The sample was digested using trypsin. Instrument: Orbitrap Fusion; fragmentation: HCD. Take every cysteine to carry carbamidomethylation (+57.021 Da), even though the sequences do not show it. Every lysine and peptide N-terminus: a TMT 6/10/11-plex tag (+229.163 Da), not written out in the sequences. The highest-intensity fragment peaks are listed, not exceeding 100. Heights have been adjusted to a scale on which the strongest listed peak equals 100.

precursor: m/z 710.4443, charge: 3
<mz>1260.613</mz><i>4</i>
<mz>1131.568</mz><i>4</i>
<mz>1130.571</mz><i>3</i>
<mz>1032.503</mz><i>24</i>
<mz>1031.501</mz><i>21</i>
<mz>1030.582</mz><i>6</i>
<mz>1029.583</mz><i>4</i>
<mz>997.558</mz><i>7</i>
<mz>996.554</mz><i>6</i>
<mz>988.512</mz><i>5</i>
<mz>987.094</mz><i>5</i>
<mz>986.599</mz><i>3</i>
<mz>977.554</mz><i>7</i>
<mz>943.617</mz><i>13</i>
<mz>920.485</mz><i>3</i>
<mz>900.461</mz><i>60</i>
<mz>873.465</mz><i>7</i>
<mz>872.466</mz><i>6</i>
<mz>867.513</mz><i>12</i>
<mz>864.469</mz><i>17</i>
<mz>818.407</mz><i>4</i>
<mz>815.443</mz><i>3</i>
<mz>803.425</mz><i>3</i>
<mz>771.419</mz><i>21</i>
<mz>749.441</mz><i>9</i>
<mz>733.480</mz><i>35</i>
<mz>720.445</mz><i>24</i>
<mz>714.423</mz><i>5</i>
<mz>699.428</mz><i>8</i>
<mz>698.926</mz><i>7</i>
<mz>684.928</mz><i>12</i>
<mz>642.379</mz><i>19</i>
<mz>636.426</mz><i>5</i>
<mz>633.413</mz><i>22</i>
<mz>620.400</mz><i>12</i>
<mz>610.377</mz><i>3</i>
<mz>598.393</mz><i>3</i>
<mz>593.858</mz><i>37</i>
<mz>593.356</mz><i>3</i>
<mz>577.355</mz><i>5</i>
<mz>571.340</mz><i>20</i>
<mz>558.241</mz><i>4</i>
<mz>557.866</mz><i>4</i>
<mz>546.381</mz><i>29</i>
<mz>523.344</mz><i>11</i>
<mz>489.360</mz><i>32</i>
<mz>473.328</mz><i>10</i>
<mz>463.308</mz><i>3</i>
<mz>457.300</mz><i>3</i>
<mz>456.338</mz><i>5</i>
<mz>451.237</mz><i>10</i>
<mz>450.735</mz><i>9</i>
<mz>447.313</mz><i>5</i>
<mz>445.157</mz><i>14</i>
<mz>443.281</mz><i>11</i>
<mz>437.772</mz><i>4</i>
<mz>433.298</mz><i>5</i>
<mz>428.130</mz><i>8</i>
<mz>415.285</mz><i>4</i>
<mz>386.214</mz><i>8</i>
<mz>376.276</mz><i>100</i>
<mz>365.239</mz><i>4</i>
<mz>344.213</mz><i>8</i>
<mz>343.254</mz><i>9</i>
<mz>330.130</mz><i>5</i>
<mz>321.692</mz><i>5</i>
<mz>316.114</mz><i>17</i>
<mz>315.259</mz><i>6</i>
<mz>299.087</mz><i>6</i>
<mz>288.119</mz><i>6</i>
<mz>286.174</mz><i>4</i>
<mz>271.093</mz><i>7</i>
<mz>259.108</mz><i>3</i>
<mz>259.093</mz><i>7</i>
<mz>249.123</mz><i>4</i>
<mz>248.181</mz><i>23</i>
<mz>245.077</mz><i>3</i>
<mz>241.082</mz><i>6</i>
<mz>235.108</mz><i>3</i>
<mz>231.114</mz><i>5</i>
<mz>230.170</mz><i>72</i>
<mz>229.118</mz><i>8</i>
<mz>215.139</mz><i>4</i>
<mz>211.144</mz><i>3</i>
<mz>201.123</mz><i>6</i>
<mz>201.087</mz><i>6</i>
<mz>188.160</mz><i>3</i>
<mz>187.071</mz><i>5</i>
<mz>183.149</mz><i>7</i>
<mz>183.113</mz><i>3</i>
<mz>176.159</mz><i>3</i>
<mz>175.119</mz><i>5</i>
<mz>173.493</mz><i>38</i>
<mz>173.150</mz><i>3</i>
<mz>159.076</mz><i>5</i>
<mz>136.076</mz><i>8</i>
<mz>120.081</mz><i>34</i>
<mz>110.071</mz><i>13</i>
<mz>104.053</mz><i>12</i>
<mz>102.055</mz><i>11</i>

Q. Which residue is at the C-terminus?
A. It is lysine (K).

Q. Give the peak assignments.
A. y1 +K at 376.276; y2 +F at 523.344; y3 +L at 636.426; y4 +P at 733.480; y6 +PI at 943.617; b1 +L at 343.254; b2 +L at 456.338; b4 +EE at 714.423; b6 2+ +KD at 593.858; b7 2+ +P at 642.379; b8 2+ +I at 698.926; a1 at 315.259; imm. E at 102.055; imm. F at 120.081; tag ion at 230.170; b8 2+ M+1 at 699.428

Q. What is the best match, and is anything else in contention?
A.
* LLEEKDPIPLFK, probability 99%
Probable co-eluting peptide: NVQAEEMVEFSSGLK (3+, m/z 709.38): b2 at 443.281; y2 at 489.360; y3 at 546.381; b3 at 571.340; y4 at 633.413; y5 at 720.445; b5 at 771.419; y6 at 867.513; b6 at 900.461; y7 at 996.554; b7 at 1031.501; b8 at 1130.571